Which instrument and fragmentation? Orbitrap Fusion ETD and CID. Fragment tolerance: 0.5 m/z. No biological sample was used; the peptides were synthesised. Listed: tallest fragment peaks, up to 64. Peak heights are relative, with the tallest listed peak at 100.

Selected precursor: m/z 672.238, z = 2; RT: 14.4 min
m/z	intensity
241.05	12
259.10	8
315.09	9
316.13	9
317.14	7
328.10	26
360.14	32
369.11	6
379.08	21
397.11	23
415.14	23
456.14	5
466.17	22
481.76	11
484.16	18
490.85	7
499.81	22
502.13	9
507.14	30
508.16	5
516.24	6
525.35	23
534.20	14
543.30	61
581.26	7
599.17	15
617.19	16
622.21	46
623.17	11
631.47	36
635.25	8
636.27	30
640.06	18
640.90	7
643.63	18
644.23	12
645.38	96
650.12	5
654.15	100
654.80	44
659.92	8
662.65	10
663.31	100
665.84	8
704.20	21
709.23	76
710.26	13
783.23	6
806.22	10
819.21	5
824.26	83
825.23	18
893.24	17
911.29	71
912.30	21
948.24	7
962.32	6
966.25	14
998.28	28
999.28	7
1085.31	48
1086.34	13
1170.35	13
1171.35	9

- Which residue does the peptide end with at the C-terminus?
  Histidine (H)

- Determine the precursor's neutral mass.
  Evaluating 2 × (m/z − 1.00728) gives 1342.461 Da.

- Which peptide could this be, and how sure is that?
  EESSSDSDM[Oxidation]GFH
How sure: 0.99

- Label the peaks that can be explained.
  360.14: y_3; 507.14: y_4; 622.21: y_5; 709.23: y_6; 824.26: y_7; 911.29: y_8; 456.14: y_8²⁺; 998.28: y_9; 499.81: y_9²⁺; 1085.31: y_10; 543.30: y_10²⁺; 259.10: b_2; 635.25: b_6; 806.22: y_7-H2O; 893.24: y_8-H2O; 490.85: y_9-H2O²⁺; 241.05: b_2-H2O; 328.10: b_3-H2O; 415.14: b_4-H2O; 502.13: b_5-H2O; 617.19: b_6-H2O; 704.20: b_7-H2O; 819.21: b_8-H2O; 966.25: b_9-H2O; 1170.35: b_11-H2O; 663.31: precursor-H2O²⁺; 508.16: y_4+i; 623.17: y_5+i; 710.26: y_6+i; 825.23: y_7+i; 912.30: y_8+i; 999.28: y_9+i; 1086.34: y_10+i; 1171.35: b_11-H2O+i

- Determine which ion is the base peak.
  That peak, m/z 663.31, is precursor-H2O²⁺: the whole peptide after loss of water.